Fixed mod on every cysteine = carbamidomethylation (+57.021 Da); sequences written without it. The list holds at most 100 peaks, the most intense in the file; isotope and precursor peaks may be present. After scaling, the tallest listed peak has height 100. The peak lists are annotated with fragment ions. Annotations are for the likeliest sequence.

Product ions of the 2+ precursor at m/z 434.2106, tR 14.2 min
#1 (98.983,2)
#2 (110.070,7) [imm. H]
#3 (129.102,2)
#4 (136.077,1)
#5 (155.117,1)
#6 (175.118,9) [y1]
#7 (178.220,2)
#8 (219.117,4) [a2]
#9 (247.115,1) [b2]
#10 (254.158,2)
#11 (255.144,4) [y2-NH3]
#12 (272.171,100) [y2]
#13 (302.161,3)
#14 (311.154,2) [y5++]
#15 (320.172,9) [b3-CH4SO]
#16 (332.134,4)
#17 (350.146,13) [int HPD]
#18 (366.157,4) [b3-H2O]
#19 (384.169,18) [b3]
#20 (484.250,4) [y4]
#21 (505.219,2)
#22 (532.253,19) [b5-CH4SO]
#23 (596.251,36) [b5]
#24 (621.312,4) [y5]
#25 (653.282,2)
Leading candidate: M[Oxidation]VHPDPR
Estimated confidence: secure, 98%
Not ruled out: none close
Modifications: oxidation on M1; Molecular formula: C36H58N12O11S; Monoisotopic mass: 866.4069 Da; Precursor error: -0.3 ppm; Matched intensity: 92%; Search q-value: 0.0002; Order not shown by the fragments: M1-V2, P4-D5

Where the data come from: Biological source: Drosophila melanogaster. Affinity purification coupled to mass spectrometry was used to identify proteins associated with four Polycomb Response Element DNA-binding factors (Combgap, Psq, Zeste and Adf1) in Drosophila. Nuclear extracts from S2 cells were immunoprecipitated with polyclonal antibodies against each factor or with non-immune rabbit IgG as a control, each in triplicate. Conditions of this sample: strain: S2 cells; material: nuclear extract; extract: immunoprecipitation eluate. Proteolysis: trypsin. The experiment used Orbitrap Fusion Lumos as its mass spectrometer.